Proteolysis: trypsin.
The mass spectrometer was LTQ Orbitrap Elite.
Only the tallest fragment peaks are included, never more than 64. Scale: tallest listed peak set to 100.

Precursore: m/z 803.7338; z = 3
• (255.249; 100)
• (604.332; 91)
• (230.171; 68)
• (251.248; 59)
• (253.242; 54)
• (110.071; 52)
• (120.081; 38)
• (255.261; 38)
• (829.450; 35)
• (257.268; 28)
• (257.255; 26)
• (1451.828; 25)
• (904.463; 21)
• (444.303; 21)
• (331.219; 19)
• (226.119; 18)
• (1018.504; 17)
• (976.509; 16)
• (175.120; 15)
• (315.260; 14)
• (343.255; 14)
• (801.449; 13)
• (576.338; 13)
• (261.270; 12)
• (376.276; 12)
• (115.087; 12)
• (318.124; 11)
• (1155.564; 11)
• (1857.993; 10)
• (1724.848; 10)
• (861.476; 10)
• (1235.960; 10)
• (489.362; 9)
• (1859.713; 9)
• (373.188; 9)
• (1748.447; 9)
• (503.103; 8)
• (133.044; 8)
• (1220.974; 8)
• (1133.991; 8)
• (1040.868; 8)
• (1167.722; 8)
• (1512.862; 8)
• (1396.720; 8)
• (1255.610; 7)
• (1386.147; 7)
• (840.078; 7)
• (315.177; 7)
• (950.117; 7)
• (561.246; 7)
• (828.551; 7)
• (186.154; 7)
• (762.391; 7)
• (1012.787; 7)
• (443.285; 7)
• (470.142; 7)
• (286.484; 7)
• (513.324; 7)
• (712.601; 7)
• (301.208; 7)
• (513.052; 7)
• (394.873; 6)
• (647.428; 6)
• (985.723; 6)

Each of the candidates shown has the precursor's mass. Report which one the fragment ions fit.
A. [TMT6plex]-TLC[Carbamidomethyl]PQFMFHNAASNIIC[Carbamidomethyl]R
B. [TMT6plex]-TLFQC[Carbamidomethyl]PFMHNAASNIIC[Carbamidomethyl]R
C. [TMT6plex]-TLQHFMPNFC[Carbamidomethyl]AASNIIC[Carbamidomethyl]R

Best fit: A

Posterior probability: 99%
What each peak is: 604.332 [b3]; 230.171 [whole tag]; 110.071 [immonium H]; 120.081 [immonium F]; 829.450 [b5]; 904.463 [y8]; 444.303 [b2]; 331.219 [b1]; 1018.504 [y9]; 976.509 [b6]; 175.120 [y1]; 801.449 [a5]; 576.338 [a3]; 318.124 [y2-NH3]; 1155.564 [y10]; 373.188 [y6-NH3++]; 133.044 [immonium C(cam)]; 762.391 [y6]